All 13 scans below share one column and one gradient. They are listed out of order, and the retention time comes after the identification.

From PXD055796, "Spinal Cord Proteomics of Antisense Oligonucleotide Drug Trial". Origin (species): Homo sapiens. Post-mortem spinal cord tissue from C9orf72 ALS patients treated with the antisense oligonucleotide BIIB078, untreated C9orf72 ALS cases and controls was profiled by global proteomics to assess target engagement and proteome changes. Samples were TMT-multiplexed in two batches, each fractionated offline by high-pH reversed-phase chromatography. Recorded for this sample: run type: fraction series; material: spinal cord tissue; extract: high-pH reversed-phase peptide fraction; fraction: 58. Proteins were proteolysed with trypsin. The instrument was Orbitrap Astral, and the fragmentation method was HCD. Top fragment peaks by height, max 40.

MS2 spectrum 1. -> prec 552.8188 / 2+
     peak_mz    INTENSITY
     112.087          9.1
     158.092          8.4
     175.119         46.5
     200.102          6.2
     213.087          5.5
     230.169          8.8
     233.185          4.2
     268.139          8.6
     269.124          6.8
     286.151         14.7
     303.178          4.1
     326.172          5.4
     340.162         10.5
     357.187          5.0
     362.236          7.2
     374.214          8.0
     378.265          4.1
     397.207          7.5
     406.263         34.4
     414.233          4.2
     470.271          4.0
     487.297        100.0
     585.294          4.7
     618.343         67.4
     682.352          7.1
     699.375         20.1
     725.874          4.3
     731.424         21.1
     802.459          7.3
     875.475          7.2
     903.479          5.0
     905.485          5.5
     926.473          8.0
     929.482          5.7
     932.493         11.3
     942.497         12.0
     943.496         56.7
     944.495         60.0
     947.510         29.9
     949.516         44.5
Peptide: (tmtpro)-TPDIAQR
Assignment confidence: confident
Lower-ranked matches: none close
Peak assignments:
112.087 → imm. R-NH3
158.092 → y1-NH3+
175.119 → y1+
200.102 → int AQ
213.087 → int PD
286.151 → y2-NH3+
303.178 → y2+
326.172 → int PDI
357.187 → y3-NH3+
374.214 → y3+
378.265 → a1+
397.207 → int PDIA
406.263 → b1+
470.271 → y4-NH3+
487.297 → y4+
585.294 → y5-NH3+
618.343 → b3+
682.352 → y6-NH3+
699.375 → y6+
731.424 → b4+
802.459 → b5+
Elution time: 1.9 minutes

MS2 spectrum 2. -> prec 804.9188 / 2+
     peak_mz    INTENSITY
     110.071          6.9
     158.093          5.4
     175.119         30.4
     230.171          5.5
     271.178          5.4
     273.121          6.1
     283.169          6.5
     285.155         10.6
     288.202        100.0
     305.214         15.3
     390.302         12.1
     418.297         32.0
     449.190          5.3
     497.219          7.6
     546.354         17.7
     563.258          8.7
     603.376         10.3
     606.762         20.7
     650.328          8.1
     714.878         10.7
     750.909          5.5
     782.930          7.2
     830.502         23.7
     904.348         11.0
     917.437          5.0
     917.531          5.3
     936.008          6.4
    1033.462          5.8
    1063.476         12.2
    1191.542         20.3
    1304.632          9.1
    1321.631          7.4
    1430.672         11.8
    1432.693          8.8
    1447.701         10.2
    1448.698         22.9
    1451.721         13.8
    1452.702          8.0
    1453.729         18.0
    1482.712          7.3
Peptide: (tmtpro)-LQGVQSEC(cam)DLR
Assignment confidence: confident
Lower-ranked matches: none close
Peak assignments:
158.093 → y1-NH3+
175.119 → y1+
271.178 → y2-NH3+
285.155 → int QGV
288.202 → y2+
305.214 → whole tag
390.302 → a1+
418.297 → b1+
546.354 → b2+
563.258 → y4+
603.376 → b3+
830.502 → b5+
917.531 → b6+
1063.476 → y9+
1191.542 → y10+
1321.631 → b9+
Elution time: 3.6 minutes

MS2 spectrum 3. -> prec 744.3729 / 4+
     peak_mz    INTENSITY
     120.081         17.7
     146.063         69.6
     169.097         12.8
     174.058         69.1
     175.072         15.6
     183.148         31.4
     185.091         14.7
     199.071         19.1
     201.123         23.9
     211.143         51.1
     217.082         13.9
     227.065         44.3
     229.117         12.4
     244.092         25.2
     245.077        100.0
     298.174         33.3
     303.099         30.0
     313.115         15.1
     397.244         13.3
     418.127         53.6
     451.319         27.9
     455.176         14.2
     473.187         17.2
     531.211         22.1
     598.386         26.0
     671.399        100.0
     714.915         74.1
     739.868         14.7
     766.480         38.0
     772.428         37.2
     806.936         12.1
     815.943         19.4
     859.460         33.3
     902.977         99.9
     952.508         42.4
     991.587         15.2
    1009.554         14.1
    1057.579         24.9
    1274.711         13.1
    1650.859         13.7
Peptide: (ac)-MEDLDQSPLVSSSDSPPRPQPAFK(tmtpro)
Assignment confidence: confident
Lower-ranked matches: none close
Peak assignments:
120.081 → imm. F
146.063 → a1+
169.097 → int PA
174.058 → b1+
175.072 → int SS
183.148 → int PL-CO
185.091 → int SP
201.123 → int DL-CO
211.143 → int PL
217.082 → int ED-CO
227.065 → int ED-H2O
229.117 → int DL
244.092 → int DQ
245.077 → int ED
298.174 → int SPL
303.099 → b2+
397.244 → int SPLV
418.127 → b3+
451.319 → y1+
473.187 → int EDLD
531.211 → b4+
598.386 → y2+
671.399 → y9++
714.915 → y10++
739.868 → prec-H2O++++
766.480 → y4+
772.428 → y11++
806.936 → y12-H2O++
815.943 → y12++
859.460 → y13++
902.977 → y14++
952.508 → y15++
991.587 → y6+
1057.579 → y17++
Elution time: 10.9 minutes

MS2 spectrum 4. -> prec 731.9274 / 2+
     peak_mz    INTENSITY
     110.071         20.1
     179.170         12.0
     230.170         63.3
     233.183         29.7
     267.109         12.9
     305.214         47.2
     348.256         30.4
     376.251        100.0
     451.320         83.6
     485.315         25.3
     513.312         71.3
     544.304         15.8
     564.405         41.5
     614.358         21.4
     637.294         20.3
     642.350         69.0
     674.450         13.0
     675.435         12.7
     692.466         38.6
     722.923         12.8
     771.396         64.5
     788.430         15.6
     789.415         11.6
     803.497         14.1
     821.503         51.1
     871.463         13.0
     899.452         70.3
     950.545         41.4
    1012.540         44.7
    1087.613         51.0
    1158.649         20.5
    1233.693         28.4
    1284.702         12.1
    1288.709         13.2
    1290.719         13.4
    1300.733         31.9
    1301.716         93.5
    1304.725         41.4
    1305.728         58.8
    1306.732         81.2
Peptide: (tmtpro)-AHEEQLK(tmtpro)
Assignment confidence: confident
Lower-ranked matches: none close
Peak assignments:
110.071 → imm. H
267.109 → int HE
305.214 → whole tag
348.256 → a1+
376.251 → b1+
451.320 → y1+
485.315 → a2+
513.312 → b2+
544.304 → y6++
564.405 → y2+
614.358 → a3+
642.350 → b3+
674.450 → y3-H2O+
675.435 → y3-NH3+
692.466 → y3+
722.923 → prec-H2O++
771.396 → b4+
803.497 → y4-H2O+
821.503 → y4+
871.463 → a5+
899.452 → b5+
950.545 → y5+
1012.540 → b6+
1087.613 → y6+
Elution time: 1.6 minutes

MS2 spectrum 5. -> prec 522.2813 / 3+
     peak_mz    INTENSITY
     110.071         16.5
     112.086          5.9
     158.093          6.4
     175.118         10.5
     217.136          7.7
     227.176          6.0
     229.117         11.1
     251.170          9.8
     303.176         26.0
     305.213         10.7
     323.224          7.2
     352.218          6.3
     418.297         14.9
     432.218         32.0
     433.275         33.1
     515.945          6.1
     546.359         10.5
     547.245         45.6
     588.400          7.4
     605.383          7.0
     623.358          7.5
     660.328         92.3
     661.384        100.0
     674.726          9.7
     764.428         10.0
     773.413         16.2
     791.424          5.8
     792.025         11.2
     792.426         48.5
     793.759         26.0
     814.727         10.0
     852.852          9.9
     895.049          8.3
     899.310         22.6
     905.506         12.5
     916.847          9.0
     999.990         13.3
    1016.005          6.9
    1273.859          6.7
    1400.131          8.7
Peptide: (tmtpro)-QLDMILDEQR
Assignment confidence: confident
Lower-ranked matches: none close
Peak assignments:
112.086 → imm. R-NH3
158.093 → y1-NH3+
175.118 → y1+
227.176 → int IL
229.117 → int LD
303.176 → y2+
305.213 → whole tag
432.218 → y3+
433.275 → b1+
546.359 → b2+
547.245 → y4+
660.328 → y5+
661.384 → b3+
764.428 → a4+
773.413 → y6+
792.426 → b4+
905.506 → b5+
Elution time: 8.3 minutes

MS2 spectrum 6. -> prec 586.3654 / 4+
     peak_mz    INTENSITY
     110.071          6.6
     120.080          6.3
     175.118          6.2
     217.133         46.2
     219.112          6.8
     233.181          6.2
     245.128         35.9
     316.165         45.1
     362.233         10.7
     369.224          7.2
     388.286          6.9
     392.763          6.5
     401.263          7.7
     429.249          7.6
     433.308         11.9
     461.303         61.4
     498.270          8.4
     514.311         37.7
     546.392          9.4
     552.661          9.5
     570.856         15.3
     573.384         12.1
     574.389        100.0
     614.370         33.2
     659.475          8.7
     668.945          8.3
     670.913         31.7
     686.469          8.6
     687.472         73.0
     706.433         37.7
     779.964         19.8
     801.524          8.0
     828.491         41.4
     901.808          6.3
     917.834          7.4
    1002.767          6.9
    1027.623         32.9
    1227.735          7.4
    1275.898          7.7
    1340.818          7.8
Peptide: (tmtpro)-GVLIPFALSLPEK(tmtpro)PPR
Assignment confidence: confident
Lower-ranked matches: none close
Peak assignments:
120.080 → imm. F
175.118 → y1+
217.133 → int PF-CO
219.112 → int FA
245.128 → int PF
316.165 → int PFA
362.233 → b1+
369.224 → y3+
401.263 → y4++
429.249 → int IPFA
433.308 → a2+
461.303 → b2+
514.311 → y6++
546.392 → a3+
552.661 → y12+++
570.856 → y7++
574.389 → b3+
614.370 → y8++
659.475 → a4+
670.913 → y9++
687.472 → b4+
706.433 → y10++
779.964 → y11++
801.524 → y4+
828.491 → y12++
1027.623 → y6+
1227.735 → y8+
1340.818 → y9+
Elution time: 13.9 minutes

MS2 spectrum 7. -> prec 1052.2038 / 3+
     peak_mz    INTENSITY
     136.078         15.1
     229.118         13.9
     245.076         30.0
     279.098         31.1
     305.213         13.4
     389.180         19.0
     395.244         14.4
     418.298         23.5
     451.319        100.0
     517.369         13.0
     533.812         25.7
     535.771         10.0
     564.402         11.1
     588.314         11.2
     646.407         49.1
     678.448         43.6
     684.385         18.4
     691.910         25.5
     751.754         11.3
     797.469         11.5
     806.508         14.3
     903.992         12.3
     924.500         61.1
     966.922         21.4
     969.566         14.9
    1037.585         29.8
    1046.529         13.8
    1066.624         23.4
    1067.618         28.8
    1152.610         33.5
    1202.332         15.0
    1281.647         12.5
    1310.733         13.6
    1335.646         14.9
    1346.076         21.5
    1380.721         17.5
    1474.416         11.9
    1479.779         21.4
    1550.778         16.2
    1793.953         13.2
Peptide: (tmtpro)-LVEYDIDEVVYDEDSPYQNIK(tmtpro)
Assignment confidence: confident
Lower-ranked matches: none close
Peak assignments:
136.078 → imm. Y
229.118 → int VE
245.076 → int DE
279.098 → int YD
305.213 → whole tag
389.180 → int PYQ
395.244 → y4-NH3++
418.298 → b1+
451.319 → y1+
517.369 → b2+
533.812 → y6++
564.402 → y2+
646.407 → b3+
678.448 → y3+
806.508 → y4+
924.500 → b5+
969.566 → y5+
1037.585 → b6+
1046.529 → prec-NH3+++
1066.624 → y6+
1067.618 → y6+ iso1
1152.610 → b7+
1281.647 → b8+
1380.721 → b9+
1479.779 → b10+
Elution time: 13.8 minutes

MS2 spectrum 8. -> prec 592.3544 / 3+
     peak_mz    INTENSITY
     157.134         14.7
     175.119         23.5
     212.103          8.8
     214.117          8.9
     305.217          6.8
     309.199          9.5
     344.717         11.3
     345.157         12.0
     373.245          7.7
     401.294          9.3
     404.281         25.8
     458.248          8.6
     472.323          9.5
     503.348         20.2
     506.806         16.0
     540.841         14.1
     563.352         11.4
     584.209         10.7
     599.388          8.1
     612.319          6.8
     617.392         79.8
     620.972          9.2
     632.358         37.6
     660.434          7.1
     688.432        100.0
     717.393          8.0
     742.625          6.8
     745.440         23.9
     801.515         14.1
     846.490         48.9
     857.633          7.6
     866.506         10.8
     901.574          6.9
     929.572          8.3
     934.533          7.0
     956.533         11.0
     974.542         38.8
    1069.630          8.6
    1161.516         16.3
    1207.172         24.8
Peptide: (tmtpro)-VVNALQTLC(cam)ALIR
Assignment confidence: confident
Lower-ranked matches: none close
Peak assignments:
175.119 → y1+
214.117 → int VN
345.157 → int LC(cam)A
401.294 → y3+
404.281 → b1+
472.323 → y4+
503.348 → b2+
599.388 → b3-H2O+
617.392 → b3+
632.358 → y5+
660.434 → a4+
688.432 → b4+
745.440 → y6+
801.515 → b5+
846.490 → y7+
901.574 → a6+
929.572 → b6+
956.533 → y8-H2O+
974.542 → y8+
1069.630 → y9-H2O+
Elution time: 15.7 minutes

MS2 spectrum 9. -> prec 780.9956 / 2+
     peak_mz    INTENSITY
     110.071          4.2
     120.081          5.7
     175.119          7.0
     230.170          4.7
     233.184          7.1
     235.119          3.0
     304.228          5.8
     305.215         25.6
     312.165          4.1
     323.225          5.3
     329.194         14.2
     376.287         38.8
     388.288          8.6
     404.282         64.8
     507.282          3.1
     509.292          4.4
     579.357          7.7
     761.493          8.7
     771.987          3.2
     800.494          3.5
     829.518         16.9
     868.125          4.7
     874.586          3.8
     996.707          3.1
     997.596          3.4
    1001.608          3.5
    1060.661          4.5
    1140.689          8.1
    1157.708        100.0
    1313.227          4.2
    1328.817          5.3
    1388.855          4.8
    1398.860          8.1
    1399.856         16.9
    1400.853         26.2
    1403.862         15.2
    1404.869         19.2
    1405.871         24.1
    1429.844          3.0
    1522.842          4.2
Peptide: (tmtpro)-VPWLK(tmtpro)PGR
Assignment confidence: confident
Lower-ranked matches: none close
Peak assignments:
175.119 → y1+
305.215 → whole tag
312.165 → y3-NH3+
329.194 → y3+
376.287 → a1+
404.282 → b1+
579.357 → y7++
761.493 → y4+
771.987 → prec-H2O++
800.494 → b4+
829.518 → int PWLK(tmtpro)
874.586 → y5+
1060.661 → y6+
1140.689 → y7-NH3+
1157.708 → y7+
Elution time: 6.4 minutes

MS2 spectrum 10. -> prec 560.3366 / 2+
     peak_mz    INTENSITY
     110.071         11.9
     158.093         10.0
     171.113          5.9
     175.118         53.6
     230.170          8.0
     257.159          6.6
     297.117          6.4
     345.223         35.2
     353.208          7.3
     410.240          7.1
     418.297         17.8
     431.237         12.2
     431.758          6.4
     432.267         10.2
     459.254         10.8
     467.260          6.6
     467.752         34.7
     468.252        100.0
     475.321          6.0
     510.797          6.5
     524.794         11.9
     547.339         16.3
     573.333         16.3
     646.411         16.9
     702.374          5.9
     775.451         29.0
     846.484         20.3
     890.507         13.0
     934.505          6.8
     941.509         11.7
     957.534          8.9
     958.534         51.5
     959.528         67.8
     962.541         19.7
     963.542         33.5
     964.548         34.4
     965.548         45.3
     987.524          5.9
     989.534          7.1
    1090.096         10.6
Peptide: (tmtpro)-IEVEAVR
Assignment confidence: confident
Lower-ranked matches: none close
Peak assignments:
158.093 → y1-NH3+
175.118 → y1+
257.159 → y2-NH3+
345.223 → y3+
418.297 → b1+
547.339 → b2+
573.333 → y5+
646.411 → b3+
702.374 → y6+
775.451 → b4+
846.484 → b5+
Elution time: 3.9 minutes

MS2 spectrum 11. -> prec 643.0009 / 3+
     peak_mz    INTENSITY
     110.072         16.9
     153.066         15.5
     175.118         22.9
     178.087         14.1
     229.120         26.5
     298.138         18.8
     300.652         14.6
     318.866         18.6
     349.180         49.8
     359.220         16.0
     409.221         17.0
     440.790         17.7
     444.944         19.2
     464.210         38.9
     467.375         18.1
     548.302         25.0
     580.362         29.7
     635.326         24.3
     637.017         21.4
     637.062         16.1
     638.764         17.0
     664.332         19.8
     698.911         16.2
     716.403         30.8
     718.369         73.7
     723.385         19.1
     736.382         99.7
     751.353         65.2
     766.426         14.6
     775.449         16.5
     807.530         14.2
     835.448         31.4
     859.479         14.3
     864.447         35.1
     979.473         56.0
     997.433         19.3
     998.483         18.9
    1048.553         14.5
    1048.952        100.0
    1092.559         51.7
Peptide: (tmtpro)-NESTVLDLSSIDSSR
Assignment confidence: confident
Lower-ranked matches: none close
Peak assignments:
175.118 → y1+
229.120 → int LD
349.180 → y3+
464.210 → y4+
548.302 → b2+
635.326 → b3+
664.332 → y6+
718.369 → b4-H2O+
736.382 → b4+
751.353 → y7+
835.448 → b5+
864.447 → y8+
979.473 → y9+
1092.559 → y10+
Elution time: 8.1 minutes

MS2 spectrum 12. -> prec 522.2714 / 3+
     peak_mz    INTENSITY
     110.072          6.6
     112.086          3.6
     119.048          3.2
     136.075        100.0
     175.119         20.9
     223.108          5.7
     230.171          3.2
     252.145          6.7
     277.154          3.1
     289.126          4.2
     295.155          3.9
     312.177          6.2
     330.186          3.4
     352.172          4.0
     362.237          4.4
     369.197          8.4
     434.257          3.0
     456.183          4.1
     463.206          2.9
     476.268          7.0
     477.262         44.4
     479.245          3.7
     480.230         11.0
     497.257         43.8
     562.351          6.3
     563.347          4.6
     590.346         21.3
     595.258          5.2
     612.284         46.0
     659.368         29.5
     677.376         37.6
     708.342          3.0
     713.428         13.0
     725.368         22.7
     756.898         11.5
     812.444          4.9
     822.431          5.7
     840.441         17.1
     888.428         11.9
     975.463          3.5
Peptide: (tmtpro)-GDLSYLDQGHR
Assignment confidence: confident
Lower-ranked matches: none close
Peak assignments:
110.072 → imm. H
112.086 → imm. R-NH3
136.075 → imm. Y
175.119 → y1+
277.154 → int YL
312.177 → y2+
352.172 → y3-NH3+
362.237 → b1+
369.197 → y3+
477.262 → b2+
479.245 → y4-H2O+
480.230 → y4-NH3+
497.257 → y4+
562.351 → a3+
590.346 → b3+
595.258 → y5-NH3+
612.284 → y5+
659.368 → b4-H2O+
677.376 → b4+
708.342 → y6-NH3+
725.368 → y6+
812.444 → a5+
822.431 → b5-H2O+
840.441 → b5+
888.428 → y7+
975.463 → y8+
Elution time: 3.0 minutes

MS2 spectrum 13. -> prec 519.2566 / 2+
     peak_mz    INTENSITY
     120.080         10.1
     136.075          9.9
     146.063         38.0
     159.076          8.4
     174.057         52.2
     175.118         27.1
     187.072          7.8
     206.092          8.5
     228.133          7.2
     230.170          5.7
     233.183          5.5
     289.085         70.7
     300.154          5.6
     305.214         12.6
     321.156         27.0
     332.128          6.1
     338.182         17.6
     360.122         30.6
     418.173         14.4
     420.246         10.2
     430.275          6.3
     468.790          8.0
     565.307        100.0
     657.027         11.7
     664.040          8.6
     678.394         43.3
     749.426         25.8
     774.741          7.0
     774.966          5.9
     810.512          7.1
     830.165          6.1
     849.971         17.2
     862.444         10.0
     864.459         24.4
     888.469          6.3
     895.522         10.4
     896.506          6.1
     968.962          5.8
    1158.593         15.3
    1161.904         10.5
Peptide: (ac)-MDAILNYR
Assignment confidence: confident
Lower-ranked matches: none close
Peak assignments:
136.075 → imm. Y
146.063 → a1+
159.076 → int DA-CO
174.057 → b1+
175.118 → y1+
187.072 → int DA
228.133 → int LN
289.085 → b2+
300.154 → int DAI
321.156 → y2-NH3+
332.128 → a3+
338.182 → y2+
360.122 → b3+
565.307 → y4+
678.394 → y5+
749.426 → y6+
864.459 → y7+
Elution time: 10.8 minutes